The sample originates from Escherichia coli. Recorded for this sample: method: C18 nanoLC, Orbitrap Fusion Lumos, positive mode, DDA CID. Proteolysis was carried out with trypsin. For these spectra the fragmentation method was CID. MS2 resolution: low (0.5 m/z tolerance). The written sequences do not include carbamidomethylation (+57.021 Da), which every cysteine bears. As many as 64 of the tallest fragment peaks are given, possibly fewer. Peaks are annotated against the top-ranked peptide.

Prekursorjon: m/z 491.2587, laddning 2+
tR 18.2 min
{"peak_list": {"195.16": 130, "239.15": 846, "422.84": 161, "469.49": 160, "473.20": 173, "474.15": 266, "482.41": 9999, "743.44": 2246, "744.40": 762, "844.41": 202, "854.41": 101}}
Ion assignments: y6 = 743.44; y7 = 844.41; b2 = 239.15; prec-H2O^2+ = 482.41; y6 isotope = 744.40
Best match: HTPEQITR [0.70]